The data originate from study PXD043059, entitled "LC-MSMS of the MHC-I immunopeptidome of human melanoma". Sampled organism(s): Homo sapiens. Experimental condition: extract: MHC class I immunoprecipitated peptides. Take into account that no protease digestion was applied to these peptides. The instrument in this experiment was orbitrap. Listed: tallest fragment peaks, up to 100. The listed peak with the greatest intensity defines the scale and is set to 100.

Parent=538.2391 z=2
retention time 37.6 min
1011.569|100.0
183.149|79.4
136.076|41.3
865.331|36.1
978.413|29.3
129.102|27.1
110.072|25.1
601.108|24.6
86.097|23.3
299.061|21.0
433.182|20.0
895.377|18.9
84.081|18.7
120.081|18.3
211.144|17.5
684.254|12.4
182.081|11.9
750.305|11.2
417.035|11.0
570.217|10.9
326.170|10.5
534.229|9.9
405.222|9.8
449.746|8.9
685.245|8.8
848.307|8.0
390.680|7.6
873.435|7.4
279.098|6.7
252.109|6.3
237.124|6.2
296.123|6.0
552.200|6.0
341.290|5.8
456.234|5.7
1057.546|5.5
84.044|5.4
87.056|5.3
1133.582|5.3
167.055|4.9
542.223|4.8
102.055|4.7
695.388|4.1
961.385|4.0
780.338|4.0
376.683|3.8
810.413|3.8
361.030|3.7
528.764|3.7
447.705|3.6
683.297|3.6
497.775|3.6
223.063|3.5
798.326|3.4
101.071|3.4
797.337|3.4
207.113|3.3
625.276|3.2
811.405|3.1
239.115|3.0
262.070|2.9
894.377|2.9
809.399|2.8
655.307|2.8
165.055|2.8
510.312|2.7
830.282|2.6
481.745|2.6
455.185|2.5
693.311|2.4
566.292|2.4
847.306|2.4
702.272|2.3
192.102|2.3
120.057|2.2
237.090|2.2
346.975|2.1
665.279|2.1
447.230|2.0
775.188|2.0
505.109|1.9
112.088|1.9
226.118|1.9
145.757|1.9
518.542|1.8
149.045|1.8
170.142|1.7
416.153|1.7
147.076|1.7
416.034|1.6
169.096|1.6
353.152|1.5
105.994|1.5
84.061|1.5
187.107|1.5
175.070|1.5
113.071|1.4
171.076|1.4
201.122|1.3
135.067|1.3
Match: PLDSETHNY
ID confidence: 99%
Formula: C46H66N12O18 | Precursor error: +1.7 ppm | Share of listed intensity explained: 45% | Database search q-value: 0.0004 | Observed mass: 1074.464 Da | Order not fixed by the main ion series: S4-E5
Labelled peaks: E-H2O immonium at 84.044; L/I immonium at 86.097; N immonium at 87.056; E immonium at 102.055; H immonium at 110.072; Y immonium at 136.076; y1 at 182.081; a2 at 183.149; b2 at 211.144; TH internal at 239.115; HN internal at 252.109; y2-NH3 at 279.098; y2 at 296.123; b3 at 326.170; b7++ at 390.680; y3-NH3 at 416.153; y3 at 433.182; b8++ at 447.705; SETH internal at 455.185; y4 at 534.229; b6-H2O at 625.276; y6 at 750.305; y7-NH3 at 848.307; y7 at 865.331; y8-NH3 at 961.385; y8 at 978.413